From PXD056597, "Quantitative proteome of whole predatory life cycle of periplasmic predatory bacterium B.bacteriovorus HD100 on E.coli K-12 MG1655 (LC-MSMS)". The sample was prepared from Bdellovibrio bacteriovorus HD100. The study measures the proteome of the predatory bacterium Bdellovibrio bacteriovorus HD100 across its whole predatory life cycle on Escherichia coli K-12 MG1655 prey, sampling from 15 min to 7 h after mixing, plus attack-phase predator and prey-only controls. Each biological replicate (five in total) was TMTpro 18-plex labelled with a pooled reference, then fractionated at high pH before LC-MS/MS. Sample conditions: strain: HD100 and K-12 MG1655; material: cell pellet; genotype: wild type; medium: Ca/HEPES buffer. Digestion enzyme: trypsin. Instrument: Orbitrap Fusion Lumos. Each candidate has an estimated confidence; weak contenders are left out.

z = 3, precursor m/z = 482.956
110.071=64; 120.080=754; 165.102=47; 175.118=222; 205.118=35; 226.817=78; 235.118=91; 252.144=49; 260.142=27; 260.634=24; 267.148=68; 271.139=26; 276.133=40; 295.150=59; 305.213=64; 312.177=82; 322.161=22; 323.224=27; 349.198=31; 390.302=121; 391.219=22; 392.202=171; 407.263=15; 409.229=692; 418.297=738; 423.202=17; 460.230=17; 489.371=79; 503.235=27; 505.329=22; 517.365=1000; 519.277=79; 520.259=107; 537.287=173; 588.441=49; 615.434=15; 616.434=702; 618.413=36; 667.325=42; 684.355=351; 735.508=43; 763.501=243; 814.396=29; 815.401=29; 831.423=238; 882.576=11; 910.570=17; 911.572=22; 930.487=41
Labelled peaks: 110.071 imm(H), 120.080 imm(F), 175.118 y1, 205.118 y3(2+), 235.118 int. PH, 260.634 y4-NH3(2+), 276.133 int. FQ, 295.150 y2-NH3, 305.213 cleaved tag, 312.177 y2, 390.302 a1, 391.219 y3-H2O, 392.202 y3-NH3, 409.229 y3, 418.297 b1, 423.202 int. FFQ, 489.371 a2, 517.365 b2, 519.277 y4-H2O, 520.259 y4-NH3, 537.287 y4, 588.441 a3, 616.434 b3, 667.325 y5-NH3, 684.355 y5, 735.508 a4, 763.501 b4, 814.396 y6-NH3, 815.401 y6-NH3 13C, 831.423 y6, 882.576 a5, 910.570 b5, 930.487 y7
Candidate sequences:
  [TMTpro]-LVVFFQPHR [0.99]
Elemental formula: C64[13C]7H108N16[15N]2O14
Monoisotopic mass: 1445.8468 Da
Backbone bonds with an ion: 8 of 8
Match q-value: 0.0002
Source protein: UDP-N-acetylmuramate--L-alanine ligase (murC, P61676)
Stretches of unproven order: none